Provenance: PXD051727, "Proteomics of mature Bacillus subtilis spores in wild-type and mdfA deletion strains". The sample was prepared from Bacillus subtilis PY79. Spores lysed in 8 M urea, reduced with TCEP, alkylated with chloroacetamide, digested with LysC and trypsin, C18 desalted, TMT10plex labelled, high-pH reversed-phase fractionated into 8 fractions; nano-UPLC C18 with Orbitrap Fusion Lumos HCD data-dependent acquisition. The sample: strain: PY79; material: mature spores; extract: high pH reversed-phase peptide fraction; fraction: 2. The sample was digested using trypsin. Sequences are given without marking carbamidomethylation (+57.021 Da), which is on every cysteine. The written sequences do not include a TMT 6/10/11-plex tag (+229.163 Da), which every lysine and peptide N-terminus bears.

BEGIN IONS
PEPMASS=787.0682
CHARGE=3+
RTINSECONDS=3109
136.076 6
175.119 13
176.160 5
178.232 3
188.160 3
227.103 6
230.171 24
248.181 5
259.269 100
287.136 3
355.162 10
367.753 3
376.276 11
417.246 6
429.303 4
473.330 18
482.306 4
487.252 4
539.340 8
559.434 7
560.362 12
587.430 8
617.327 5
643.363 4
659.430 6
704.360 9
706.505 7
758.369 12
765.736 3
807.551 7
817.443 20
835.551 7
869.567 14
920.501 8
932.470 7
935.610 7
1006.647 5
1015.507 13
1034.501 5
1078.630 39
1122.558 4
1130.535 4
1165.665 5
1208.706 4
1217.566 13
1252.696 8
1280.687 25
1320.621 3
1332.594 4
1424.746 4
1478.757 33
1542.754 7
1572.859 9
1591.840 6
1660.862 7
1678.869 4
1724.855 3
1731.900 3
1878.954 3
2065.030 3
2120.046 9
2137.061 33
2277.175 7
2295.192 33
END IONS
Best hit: KFTQDSDM(+15.99)DLSAEIER, very high
Calculated monoisotopic mass: 2358.1779 Da
Precursor error: +2.1 ppm
Source protein: Acetyl-coenzyme A carboxylase carboxyl transferase subunit alpha (accA, O34847)
Protein positions: 23-38
Residues the ladder does not order: A12-E13, I14-E15
Peak labels:
- 175.12: y1
- 417.25: y3
- 617.33: y5
- 704.36: y6
- 817.44: y7
- 932.47: y8
- 587.43: b1
- 367.75: b2^2
- 835.55: b3
- 482.31: b4^2
- 1078.63: b5
- 1165.67: b6
- 1280.69: b7
- 1542.75: b9
- 287.14: y2-NH3
- 1015.51: y9-CH4SO
- 1130.54: y10-CH4SO
- 1217.57: y11-CH4SO
- 1332.59: y12-CH4SO
- 1478.76: b9-CH4SO
- 1591.84: b10-CH4SO
- 1678.87: b11-CH4SO
- 1724.86: b11-H2O
- 1878.95: b13-CH4SO
- 559.43: a1
- 706.51: a2
- 807.55: a3
- 1252.70: a7
- 765.74: precursor-CH4SO^3
- 230.17: whole tag